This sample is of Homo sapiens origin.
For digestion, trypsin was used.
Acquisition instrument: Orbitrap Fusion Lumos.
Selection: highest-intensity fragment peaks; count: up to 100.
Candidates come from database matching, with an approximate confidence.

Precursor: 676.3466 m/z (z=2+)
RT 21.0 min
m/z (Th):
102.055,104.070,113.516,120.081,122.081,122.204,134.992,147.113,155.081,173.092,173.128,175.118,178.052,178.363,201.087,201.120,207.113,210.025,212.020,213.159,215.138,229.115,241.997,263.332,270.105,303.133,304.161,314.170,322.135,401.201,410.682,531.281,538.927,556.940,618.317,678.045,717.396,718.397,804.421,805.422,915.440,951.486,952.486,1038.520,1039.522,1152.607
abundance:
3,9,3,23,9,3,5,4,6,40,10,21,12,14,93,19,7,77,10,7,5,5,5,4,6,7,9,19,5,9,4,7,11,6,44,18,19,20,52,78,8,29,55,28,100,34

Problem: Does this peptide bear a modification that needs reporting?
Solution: None.

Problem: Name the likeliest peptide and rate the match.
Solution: {"AELSFSVSQVER": "secure, 99%"}

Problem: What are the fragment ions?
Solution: 102.055 (imm. E) | 120.081 (imm. F) | 173.092 (a2) | 175.118 (y1) | 201.087 (b2) | 229.115 (int. VE) | 304.161 (y2) | 314.170 (b3) | 401.201 (b4) | 531.281 (y4) | 618.317 (y5) | 804.421 (y7) | 951.486 (y8) | 1038.520 (y9)

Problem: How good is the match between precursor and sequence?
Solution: Calculated m/z: 676.3462; error: +0.5 ppm.

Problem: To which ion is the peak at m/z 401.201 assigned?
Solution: m/z 401.201, ion b4, the first 4 residues (AELS), charge 1+.

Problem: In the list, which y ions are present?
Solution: y1, y2, y4, y5, y7, y8 and y9.